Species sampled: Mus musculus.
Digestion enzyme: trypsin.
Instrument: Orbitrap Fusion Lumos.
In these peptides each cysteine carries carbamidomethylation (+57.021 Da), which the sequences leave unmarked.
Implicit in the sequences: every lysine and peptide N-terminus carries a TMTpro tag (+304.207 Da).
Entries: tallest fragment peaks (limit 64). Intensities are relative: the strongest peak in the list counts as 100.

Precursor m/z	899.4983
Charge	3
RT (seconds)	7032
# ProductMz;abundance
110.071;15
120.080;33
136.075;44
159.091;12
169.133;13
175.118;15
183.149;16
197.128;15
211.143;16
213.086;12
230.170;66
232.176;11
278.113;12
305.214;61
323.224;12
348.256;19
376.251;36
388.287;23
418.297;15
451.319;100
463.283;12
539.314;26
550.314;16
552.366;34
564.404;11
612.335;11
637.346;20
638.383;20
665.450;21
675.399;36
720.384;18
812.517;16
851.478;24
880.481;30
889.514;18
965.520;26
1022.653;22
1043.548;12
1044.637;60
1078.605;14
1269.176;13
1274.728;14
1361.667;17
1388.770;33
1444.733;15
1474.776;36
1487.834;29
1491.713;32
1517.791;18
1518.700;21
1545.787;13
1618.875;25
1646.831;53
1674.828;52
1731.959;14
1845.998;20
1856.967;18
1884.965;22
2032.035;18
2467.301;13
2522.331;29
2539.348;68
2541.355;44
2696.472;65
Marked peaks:
ion	m/z
y1	451.319
precursor	2696.472
intact tag	305.214
a13	1646.831
b13	1674.828
b1	376.251
y2	552.366
y9	1388.770
imm. F	120.080
y10	1487.834
b7	965.520
y11	1618.875
b6	851.478
y6	1022.653
b15	1884.965
y3	665.450
b4	637.346
y13	1845.998
a1	348.256
a15	1856.967
b5-H2O	720.384
b16	2032.035
b3	550.314
y4	812.517
y8	1274.728
y12	1731.959
b8	1078.605
b2	463.283
Leading candidate: ASSSTINLMVNTEPLFLTK + a sodium ion in place of a proton (+21.982 Da) (site open)
Match probability: 90%
Protein's organism: Mus musculus | Observed mass: 2695.473 Da